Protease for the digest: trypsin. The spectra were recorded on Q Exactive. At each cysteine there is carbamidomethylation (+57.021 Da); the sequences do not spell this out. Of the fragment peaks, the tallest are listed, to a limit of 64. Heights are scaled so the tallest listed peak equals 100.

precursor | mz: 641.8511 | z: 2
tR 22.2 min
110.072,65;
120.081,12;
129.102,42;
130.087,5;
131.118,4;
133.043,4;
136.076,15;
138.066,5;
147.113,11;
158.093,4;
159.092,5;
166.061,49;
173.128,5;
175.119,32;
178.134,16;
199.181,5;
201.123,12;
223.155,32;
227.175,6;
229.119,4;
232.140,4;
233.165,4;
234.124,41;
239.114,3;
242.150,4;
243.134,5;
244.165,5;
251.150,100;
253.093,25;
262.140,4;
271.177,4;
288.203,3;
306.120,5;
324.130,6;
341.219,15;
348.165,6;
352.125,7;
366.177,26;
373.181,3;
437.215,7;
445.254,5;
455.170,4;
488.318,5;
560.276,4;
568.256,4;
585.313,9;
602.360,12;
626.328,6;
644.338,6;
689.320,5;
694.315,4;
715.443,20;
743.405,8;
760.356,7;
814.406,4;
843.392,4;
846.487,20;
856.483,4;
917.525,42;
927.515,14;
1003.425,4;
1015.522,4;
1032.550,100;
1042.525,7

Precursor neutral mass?
1281.688 Da, the result of (m/z minus 1.00728) times 2.

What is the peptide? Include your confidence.
LHDAMLNSILR - high

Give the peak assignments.
175.119 y1; 288.203 y2; 488.318 y4; 602.360 y5; 715.443 y6; 846.487 y7; 917.525 y8; 1032.550 y9; 585.313 y10(2+); 251.150 b2; 366.177 b3; 437.215 b4; 568.256 b5; 158.093 y1-17; 271.177 y2-17; 1015.522 y9-17; 348.165 b3-18; 223.155 a2; 173.128 int. SI-28; 199.181 int. IL-28; 201.123 int. SI; 227.175 int. IL; 253.093 int. HD; 324.130 int. HDA; 455.170 int. HDAM; 110.072 imm(H)

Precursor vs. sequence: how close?
By calculation the m/z is 641.8504, which means an error of +1.0 ppm.

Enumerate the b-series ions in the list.
b2, b3, b4 and b5.

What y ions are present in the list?
y1, y2, y4, y5, y6, y7, y8, y9 and y10.